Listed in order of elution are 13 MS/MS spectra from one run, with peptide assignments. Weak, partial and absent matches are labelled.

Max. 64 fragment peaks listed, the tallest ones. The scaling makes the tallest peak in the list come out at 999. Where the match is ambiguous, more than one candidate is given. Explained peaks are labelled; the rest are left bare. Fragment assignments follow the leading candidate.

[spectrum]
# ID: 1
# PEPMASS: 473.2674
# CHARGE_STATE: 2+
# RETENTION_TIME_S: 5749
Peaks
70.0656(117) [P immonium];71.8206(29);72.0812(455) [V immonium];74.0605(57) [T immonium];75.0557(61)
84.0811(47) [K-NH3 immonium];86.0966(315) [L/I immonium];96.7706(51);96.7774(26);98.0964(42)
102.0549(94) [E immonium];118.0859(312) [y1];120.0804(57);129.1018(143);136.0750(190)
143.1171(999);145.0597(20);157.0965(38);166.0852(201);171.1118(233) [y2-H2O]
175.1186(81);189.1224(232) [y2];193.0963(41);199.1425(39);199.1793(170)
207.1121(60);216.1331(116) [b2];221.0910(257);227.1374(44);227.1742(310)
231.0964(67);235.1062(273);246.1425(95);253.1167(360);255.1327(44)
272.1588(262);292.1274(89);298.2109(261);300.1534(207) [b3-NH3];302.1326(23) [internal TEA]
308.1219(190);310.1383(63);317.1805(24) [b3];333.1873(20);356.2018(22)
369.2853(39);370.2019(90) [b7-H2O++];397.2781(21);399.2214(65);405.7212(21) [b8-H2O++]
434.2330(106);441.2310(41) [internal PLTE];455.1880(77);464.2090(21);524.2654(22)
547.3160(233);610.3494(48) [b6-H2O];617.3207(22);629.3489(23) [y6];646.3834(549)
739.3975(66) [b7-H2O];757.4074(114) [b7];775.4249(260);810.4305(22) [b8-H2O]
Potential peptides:
1. SKTPLTEAV (good)
PTMs: none
Formula: C41H72N10O15
Mass error: +2.5 ppm
Share of listed intensity explained: 31%
Observed mass: 944.520 Da
Cleavage: one end was not made by the enzyme

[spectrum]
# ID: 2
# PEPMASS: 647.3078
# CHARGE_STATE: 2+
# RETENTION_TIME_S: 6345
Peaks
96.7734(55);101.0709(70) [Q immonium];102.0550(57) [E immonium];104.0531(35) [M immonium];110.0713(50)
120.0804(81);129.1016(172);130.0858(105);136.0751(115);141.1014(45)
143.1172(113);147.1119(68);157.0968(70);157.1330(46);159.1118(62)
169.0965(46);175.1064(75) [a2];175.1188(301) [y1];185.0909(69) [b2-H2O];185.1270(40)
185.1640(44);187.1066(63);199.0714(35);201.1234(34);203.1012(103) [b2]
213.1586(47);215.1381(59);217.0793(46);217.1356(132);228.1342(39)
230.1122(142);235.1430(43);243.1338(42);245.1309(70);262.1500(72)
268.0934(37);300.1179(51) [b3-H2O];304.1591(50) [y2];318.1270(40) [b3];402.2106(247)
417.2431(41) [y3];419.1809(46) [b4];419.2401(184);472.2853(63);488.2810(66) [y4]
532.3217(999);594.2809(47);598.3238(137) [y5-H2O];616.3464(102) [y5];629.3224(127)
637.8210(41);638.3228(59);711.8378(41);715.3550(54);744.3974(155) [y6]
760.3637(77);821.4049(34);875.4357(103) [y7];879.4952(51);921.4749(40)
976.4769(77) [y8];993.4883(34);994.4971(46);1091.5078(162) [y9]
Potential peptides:
1. TTDTMQQALER (firm)
PTMs: none
Formula: C51H88N16O21S
Mass error: -1.6 ppm
Share of listed intensity explained: 30%
Observed mass: 1292.601 Da
Cleavage: one end was not made by the enzyme

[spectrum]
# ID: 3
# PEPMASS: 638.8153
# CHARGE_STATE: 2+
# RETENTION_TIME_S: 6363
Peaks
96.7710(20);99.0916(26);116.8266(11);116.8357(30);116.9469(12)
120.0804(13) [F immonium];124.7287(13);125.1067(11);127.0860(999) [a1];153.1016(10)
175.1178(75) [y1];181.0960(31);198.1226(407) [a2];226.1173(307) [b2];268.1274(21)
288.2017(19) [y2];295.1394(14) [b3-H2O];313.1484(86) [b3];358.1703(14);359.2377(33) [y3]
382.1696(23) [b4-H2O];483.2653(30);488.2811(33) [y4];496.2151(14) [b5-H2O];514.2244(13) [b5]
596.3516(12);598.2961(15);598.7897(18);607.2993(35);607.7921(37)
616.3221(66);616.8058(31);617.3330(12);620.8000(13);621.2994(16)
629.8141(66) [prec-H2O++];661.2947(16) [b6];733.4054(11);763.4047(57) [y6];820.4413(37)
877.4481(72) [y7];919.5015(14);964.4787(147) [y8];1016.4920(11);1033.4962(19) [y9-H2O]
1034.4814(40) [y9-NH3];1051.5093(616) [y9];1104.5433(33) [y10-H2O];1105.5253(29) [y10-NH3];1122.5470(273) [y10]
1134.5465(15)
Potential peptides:
1. (+57.02)-PASSNFQEAIR (fair)
Observed mass: 1275.616 Da

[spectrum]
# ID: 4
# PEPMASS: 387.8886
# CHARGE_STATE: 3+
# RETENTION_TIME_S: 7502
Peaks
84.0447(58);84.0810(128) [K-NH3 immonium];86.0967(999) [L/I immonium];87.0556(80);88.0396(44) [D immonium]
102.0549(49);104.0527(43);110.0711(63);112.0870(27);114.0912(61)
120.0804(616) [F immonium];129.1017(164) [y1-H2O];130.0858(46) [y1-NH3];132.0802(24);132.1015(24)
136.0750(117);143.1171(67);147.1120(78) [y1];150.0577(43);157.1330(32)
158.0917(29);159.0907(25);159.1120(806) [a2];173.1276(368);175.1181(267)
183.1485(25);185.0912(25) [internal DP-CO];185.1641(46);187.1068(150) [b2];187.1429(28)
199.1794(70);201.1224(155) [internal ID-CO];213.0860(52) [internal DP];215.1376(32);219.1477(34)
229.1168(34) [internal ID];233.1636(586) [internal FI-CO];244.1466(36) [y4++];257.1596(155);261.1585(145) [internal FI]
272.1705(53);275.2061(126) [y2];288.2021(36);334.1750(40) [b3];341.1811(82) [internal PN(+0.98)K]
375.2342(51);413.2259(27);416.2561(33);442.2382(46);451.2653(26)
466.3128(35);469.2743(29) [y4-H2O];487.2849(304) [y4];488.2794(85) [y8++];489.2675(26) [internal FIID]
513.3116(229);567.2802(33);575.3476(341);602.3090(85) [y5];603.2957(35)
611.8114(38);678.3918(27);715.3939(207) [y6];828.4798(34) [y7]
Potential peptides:
1. SVFIIDPN(+0.98)KK (firm)
PTMs: deamidation on N8
Formula: C54H88N12O16
Mass error: -0.1 ppm
Share of listed intensity explained: 65%
Observed mass: 1160.644 Da

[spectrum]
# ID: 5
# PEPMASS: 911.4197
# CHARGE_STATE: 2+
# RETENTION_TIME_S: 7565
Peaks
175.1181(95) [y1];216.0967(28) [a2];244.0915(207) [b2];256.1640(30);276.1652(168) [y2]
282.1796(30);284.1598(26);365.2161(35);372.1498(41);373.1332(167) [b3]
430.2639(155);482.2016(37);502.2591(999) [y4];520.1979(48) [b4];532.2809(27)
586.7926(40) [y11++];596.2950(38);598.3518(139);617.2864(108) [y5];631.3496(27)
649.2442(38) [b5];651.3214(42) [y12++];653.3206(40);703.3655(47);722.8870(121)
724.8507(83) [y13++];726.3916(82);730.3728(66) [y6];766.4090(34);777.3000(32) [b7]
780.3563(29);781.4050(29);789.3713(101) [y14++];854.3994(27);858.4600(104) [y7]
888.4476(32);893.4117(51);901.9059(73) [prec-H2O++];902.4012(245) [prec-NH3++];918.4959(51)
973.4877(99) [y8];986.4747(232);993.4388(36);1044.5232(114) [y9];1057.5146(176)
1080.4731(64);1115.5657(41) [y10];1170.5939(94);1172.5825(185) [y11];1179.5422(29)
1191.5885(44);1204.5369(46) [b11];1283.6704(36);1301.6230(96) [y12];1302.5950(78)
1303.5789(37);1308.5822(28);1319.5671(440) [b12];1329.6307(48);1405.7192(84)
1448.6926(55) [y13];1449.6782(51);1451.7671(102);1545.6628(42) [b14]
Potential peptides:
1. NEEFEGAADKLDPETR at M+1 (firm)
PTMs: none
Formula: C76H117N21O31
Share of listed intensity explained: 62%
Observed mass: 1820.825 Da (M+1 peak)

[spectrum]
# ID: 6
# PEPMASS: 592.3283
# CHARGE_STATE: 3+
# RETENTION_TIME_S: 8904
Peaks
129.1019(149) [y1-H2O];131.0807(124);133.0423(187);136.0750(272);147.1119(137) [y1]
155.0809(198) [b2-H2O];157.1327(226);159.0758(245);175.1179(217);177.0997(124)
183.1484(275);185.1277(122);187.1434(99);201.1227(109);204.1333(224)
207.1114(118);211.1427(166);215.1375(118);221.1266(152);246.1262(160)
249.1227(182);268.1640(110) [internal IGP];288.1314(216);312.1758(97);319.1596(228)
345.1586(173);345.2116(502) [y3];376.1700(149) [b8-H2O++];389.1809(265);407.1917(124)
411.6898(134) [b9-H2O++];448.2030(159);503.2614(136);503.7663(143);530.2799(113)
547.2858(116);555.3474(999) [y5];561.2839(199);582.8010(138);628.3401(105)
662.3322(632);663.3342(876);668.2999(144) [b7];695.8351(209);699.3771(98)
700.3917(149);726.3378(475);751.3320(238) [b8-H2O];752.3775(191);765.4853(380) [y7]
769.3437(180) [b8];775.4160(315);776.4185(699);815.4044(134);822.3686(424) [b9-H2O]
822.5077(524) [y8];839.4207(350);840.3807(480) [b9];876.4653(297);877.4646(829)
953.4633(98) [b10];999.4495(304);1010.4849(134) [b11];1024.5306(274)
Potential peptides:
1. TADHTAATAIGPIPLPTK (good)
PTMs: none
Formula: C79H131N21O25
Mass error: +0.3 ppm
Share of listed intensity explained: 31%
Observed mass: 1773.963 Da
Cleavage: one end was not made by the enzyme

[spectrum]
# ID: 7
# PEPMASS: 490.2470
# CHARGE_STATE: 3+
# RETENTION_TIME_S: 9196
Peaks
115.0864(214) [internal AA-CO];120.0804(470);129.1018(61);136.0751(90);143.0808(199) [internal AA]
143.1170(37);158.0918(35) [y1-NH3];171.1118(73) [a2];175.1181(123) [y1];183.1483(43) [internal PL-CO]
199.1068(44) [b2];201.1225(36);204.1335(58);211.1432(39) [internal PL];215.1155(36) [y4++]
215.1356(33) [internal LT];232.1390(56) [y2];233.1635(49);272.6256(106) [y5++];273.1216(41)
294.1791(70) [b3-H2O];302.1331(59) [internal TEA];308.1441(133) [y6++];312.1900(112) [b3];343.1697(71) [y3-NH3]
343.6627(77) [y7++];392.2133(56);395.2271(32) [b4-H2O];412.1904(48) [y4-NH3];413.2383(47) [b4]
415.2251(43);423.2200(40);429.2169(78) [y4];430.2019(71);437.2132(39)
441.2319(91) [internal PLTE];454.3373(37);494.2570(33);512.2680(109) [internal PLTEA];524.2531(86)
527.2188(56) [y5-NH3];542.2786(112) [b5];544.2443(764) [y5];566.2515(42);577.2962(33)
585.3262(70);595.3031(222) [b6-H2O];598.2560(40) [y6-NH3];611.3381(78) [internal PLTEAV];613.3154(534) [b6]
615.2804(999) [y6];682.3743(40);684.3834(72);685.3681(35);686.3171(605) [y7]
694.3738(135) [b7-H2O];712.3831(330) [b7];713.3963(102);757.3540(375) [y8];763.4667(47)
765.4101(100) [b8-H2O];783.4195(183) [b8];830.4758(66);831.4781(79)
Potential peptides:
1. TPLTEAVAAADS(-18.01)QGR (fair)
2. TPLTEAVAAAD(-18.01)SQGR (speculative)
Observed mass: 1467.719 Da

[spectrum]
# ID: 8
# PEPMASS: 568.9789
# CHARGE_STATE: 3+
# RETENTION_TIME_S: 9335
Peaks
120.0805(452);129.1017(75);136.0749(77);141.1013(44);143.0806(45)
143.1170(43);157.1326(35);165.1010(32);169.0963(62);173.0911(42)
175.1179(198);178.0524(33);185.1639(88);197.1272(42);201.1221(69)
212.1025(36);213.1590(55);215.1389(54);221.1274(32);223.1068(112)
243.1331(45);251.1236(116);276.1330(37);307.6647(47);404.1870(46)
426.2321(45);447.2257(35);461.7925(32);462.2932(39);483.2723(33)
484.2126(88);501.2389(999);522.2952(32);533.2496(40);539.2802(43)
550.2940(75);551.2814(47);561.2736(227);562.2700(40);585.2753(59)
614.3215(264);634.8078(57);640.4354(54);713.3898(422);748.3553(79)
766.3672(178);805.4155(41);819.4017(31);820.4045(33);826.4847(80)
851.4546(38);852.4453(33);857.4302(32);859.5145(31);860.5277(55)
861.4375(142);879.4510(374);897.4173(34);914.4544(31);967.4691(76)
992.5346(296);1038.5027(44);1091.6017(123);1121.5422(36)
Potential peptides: no peptide assigned
Observed mass: 1703.915 Da

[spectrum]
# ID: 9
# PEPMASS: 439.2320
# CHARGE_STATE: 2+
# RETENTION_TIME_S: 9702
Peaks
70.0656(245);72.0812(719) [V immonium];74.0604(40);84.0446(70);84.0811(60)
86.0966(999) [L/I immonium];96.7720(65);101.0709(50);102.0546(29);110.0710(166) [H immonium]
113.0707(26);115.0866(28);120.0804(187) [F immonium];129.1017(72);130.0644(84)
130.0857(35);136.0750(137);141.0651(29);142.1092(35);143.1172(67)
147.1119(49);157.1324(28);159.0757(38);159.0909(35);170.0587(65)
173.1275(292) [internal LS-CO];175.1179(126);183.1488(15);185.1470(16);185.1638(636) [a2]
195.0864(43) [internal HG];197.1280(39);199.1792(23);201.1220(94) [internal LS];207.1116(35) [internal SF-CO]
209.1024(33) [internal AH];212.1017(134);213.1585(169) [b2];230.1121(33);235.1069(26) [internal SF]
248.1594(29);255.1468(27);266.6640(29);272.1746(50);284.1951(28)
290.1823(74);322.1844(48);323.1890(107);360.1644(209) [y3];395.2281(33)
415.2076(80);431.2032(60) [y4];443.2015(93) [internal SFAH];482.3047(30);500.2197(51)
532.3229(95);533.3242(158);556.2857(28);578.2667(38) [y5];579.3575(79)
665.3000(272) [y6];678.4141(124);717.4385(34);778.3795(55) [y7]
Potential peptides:
1. VLSFAHGF (fair)
Observed mass: 876.449 Da

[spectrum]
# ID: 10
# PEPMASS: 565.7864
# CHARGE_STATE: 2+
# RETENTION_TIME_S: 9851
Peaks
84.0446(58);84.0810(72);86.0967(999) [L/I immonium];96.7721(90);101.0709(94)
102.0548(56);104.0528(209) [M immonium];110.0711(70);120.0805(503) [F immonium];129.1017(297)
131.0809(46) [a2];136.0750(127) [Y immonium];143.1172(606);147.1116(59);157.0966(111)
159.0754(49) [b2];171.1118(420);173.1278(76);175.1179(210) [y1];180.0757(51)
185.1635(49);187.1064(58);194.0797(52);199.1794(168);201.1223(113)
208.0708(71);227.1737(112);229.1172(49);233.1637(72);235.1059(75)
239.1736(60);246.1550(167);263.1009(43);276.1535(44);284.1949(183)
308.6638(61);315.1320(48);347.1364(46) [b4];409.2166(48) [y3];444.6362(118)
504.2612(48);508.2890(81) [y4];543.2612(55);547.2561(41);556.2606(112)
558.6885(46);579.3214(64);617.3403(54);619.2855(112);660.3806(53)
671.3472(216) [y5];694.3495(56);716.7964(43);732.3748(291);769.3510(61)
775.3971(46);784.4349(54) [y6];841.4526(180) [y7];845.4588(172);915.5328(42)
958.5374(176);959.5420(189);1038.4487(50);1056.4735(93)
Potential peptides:
1. ASMGIYVFSR (good)
PTMs: none
Formula: C51H79N13O14S
Mass error: -0.7 ppm
Share of listed intensity explained: 34%
Observed mass: 1129.558 Da
Cleavage: one end was not made by the enzyme

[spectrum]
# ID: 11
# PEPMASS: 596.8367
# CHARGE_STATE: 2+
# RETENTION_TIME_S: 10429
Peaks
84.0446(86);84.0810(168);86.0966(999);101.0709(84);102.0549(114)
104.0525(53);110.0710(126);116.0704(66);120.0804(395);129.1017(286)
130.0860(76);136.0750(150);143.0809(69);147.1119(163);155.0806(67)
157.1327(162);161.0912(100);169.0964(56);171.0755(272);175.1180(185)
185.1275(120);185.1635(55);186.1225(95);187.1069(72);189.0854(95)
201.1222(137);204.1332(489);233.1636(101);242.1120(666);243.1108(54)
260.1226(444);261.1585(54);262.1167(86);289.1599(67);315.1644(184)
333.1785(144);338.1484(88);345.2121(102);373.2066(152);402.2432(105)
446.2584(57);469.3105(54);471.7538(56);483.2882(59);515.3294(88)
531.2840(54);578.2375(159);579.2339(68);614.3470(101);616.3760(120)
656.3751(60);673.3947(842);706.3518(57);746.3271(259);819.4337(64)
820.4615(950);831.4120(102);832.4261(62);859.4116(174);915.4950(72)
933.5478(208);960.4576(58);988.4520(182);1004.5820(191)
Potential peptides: no reliable match
Observed mass: 1191.659 Da

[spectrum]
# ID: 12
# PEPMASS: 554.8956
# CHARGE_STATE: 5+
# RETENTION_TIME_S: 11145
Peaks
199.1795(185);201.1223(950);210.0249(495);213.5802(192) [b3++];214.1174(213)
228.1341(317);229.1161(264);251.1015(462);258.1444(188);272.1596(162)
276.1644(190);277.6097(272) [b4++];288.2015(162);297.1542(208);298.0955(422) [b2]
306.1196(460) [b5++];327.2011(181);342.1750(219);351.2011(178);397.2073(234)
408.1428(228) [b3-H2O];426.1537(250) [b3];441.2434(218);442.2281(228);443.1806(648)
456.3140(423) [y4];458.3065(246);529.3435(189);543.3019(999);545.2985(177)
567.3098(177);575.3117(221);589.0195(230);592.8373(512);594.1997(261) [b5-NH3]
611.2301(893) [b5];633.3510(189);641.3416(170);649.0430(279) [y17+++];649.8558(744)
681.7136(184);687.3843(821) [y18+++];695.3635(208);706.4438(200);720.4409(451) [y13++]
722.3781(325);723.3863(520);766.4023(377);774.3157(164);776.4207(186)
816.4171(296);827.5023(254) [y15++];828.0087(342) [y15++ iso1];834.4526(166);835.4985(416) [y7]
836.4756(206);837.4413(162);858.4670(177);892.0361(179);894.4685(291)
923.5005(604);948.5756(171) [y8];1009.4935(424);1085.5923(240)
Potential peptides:
1. HC(+57.02)QQGVDYQTIHAGLLIEHLPLVK at M+1 (good)
PTMs: carbamidomethylation on C2
Formula: C124H197N35O35S
Share of listed intensity explained: 30%
Observed mass: 2769.442 Da (M+1 peak)

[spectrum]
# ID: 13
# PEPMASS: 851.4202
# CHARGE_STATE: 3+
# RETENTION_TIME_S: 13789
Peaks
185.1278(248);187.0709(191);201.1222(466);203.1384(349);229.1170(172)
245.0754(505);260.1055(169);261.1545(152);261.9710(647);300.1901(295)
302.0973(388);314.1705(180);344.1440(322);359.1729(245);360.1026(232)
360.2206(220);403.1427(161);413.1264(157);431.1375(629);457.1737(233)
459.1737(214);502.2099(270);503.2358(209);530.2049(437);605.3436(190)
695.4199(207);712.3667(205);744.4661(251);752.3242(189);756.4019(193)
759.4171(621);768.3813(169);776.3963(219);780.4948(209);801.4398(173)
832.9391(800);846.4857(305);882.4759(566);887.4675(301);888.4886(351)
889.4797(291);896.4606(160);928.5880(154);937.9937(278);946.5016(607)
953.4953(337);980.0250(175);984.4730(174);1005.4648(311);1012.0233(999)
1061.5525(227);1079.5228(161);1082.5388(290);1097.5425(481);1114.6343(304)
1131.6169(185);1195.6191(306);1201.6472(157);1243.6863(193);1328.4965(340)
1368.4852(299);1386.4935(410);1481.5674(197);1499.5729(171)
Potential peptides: none found
Observed mass: 2551.239 Da

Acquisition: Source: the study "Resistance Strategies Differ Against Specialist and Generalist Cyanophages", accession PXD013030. The study examines how naturally resistant marine Synechococcus cyanobacteria resist infection by specialist and generalist cyanophages, and whether resistance acts outside the cell (blocking entry) or inside it (arrest during infection). Proteomics was run on cyanobacterial cultures infected with cyanophages, plus an uninfected culture. The sample: organism: Synechococcus; treatment: cyanophage infection. Proteins were cut into peptides with trypsin. Precursors were fragmented using HCD; instrument: Q Exactive.